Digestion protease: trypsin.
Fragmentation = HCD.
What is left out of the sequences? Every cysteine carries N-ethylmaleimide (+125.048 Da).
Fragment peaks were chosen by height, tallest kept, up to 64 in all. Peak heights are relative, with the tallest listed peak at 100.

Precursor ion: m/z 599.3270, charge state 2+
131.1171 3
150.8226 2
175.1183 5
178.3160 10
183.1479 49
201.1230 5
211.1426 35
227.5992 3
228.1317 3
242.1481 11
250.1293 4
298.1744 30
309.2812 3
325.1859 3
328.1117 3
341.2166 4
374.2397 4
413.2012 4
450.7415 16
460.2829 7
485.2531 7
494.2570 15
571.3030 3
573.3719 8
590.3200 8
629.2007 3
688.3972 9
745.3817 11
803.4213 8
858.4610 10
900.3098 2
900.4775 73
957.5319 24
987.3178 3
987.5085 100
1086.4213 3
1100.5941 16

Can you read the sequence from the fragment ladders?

The precursor sits at m/z 599.3270 with charge 2+, so the neutral mass is 1196.639 Da.

y series from the C-terminal end, starting value H2O + H+ (19.018):
y1 175.1183: +156.1005 = R
y(n) 460.2829: +285.1646 = possibly V + W
y(n) 573.3719: +113.0890 = L/I
y(n) 688.3972: +115.0253 = D
y(n) 803.4213: +115.0241 = D
y(n) 900.4775: +97.0562 = P
y(n) 987.5085: +87.0310 = S
y(n) 1100.5941: +113.0856 = L/I
Spacing between the final y ion and MH+: 97.05 = P

b fragments, read from the N-terminus, starting with one proton (1.007):
b2 211.1426: +210.1353 = possibly L/I + P
b3 298.1744: +87.0318 = S

From these steps alone: PLSPDDL[285.1646]R. Leu and Ile weigh the same, so both are written L.

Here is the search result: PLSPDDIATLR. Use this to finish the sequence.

ATL weighs 285.169, for the gap of 285.1646.
The peptide's calculated mass is 1196.640 Da.

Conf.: 0.95
What each peak is: y1 = 175.1183, y4 = 460.2829, y5 = 573.3719, y6 = 688.3972, y7 = 803.4213, y8 = 900.4775, y8^2+ = 450.7415, y9 = 987.5085, y9^2+ = 494.2570, y10 = 1100.5941, b2 = 211.1426, b3 = 298.1744, y9-H2O^2+ = 485.2531, a2 = 183.1479, prec-H2O^2+ = 590.3200, internal-LS = 201.1230, internal-PDD = 328.1117, internal-LSPD = 413.2012